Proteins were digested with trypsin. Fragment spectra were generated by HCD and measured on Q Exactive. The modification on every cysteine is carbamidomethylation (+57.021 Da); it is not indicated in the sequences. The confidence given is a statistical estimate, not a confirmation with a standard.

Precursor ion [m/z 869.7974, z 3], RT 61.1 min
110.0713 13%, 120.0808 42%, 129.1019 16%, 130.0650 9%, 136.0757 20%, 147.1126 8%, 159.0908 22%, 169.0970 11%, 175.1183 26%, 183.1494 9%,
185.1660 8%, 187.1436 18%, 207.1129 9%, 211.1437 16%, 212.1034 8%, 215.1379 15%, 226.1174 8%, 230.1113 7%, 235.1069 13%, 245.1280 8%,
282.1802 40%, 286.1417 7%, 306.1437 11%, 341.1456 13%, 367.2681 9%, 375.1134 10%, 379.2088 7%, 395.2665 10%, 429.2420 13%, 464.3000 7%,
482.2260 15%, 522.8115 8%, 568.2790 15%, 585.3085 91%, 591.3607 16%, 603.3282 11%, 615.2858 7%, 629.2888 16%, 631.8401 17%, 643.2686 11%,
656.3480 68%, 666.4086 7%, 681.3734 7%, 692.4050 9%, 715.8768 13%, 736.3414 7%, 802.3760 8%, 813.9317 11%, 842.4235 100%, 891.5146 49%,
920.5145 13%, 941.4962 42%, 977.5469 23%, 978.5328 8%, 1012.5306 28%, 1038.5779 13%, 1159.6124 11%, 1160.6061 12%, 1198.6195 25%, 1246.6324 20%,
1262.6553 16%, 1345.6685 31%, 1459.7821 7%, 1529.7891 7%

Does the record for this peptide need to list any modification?
No.

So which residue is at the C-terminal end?
Arginine, symbol R.

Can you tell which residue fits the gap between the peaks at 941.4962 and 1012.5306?
The interval measures 71.0344 and matches alanine (A), residue mass 71.0371.

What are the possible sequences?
{"LGAHLVTLDGIDGVSFAVWAPNAQR": "99%"}

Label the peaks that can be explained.
110.07,Imm-H
120.08,Imm-F
159.09,Imm-W
169.10,internal-AP
175.12,y1
187.14,internal-TL-CO
207.11,internal-SF-CO
212.10,internal-PN
215.14,internal-TL
235.11,internal-SF
286.14,internal-LDG
306.14,internal-SFA
379.21,b4
568.28,y5-NH3
585.31,y5
591.36,b6
603.33,b12^2
631.84,b13^2
656.35,y6
681.37,b14^2
692.41,b7
715.88,b15-H2O^2
842.42,y7
920.51,b9
941.50,y8
977.55,b10
1012.53,y9
1159.61,y10
1160.61,y10 isotope
1246.63,y11
1262.66,b13

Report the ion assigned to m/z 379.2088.
The identity of the m/z 379.2088 peak is b4: the first 4 residues (LGAH), charge 1+.

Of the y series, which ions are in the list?
y1, y5, y6, y7, y8, y9, y10 and y11.

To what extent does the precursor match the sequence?
Calculation gives m/z 869.7941, hence an error of +3.8 ppm.

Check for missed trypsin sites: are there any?
Zero missed sites.